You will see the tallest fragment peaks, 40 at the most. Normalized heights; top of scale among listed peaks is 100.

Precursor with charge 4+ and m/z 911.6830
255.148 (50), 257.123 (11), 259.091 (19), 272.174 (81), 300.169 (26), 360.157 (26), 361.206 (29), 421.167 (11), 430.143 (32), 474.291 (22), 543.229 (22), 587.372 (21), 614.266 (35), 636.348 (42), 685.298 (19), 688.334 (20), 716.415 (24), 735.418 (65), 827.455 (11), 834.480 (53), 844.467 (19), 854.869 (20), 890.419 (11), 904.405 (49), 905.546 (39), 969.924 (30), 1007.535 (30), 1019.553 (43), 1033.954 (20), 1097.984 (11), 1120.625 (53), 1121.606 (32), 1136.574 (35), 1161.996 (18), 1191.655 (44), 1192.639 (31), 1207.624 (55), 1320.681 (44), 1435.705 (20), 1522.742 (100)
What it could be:
  MLDAKEQEMTEMRDVMQQQLAEYQELLDVK as its M+1 isotope [high]
Molecular formula: C153H252N40O54S4
Monoisotopic mass: 3641.7085 Da
Explained intensity: 37%
Bond coverage: 16 of 29
Protein: Lamin-B2 (LMNB2, Q03252)
Residues: 352-381
Precursor neutral mass: 3642.703 Da (M+1 peak)
Annotated peaks: 361.206 = y3, 474.291 = y4, 587.372 = y5, 716.415 = y6, 844.467 = y7, 1007.535 = y8, 1136.574 = y9, 1207.624 = y10, 1320.681 = y11, 360.157 = b3, 688.334 = b6, 854.869 = b14(2+), 904.405 = b15(2+), 969.924 = b16(2+), 1033.954 = b17(2+), 1097.984 = b18(2+), 1161.996 = b19(2+), 827.455 = y7-NH3, 421.167 = int(EYQ)

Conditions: The biological source of the sample is Homo sapiens. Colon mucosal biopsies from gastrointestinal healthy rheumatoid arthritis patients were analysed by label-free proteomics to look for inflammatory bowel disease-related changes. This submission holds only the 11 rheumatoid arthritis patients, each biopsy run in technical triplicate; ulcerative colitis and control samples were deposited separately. The sample: material: colon mucosa biopsy; clinical group: rheumatoid arthritis, gastrointestinal healthy; method: label-free LC-MS/MS, Q Exactive Plus, positive DDA. Enzymatic digestion was performed using trypsin. Acquired with HCD fragmentation.